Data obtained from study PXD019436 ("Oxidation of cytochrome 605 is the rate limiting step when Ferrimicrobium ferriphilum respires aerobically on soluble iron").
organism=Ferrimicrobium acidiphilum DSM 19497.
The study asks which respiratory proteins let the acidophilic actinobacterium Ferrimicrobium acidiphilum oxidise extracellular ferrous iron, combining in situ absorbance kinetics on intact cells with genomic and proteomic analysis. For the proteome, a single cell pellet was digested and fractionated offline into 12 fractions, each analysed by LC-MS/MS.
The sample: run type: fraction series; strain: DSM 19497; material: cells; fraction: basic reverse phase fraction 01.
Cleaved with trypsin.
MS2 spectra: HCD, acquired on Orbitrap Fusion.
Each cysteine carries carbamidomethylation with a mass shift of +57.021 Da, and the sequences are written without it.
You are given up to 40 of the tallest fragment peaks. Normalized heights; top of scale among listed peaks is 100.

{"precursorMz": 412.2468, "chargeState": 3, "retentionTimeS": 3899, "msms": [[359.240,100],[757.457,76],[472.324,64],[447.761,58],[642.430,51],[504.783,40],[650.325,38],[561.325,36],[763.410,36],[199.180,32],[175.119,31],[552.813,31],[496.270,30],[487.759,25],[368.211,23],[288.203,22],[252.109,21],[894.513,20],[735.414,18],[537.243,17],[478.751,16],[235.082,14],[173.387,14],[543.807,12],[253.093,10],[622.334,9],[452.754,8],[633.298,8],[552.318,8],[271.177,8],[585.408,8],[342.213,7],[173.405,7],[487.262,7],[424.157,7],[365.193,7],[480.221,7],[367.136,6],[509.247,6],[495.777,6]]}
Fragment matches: 175.119: y1 +R, 288.203: y2 +L, 359.240: y3 +A, 472.324: y4 +I, 585.408: y5 +L, 642.430: y6 +G, 757.457: y7 +D, 894.513: y8 +H, 447.761: y8^2, 504.783: y9^2 +N, 561.325: y10^2 +I, 650.325: b6, 763.410: b7 +L, 271.177: y2-17, 342.213: y3-17, 495.777: y9-18^2, 496.270: y9-17^2, 552.318: y10-18^2, 552.813: y10-17^2, 633.298: b6-17, 199.180: a2, 622.334: a6, 735.414: a7, 252.109: int(NH), 253.093: int(HD), 365.193: int(INH), 367.136: int(NHD), 424.157: int(NHDG), 480.221: int(INHD)
Best candidate: IINHDGLIALR
Confidence: very strong, 99%
Chemical formula: C55H95N17O15; Monoisotopic mass: 1233.7194 Da; Precursor mass error: -0.6 ppm; Backbone bonds with an ion: 10 of 10; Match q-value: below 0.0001; Organism: Ferrimicrobium acidiphilum; Neutral mass: 1233.719 Da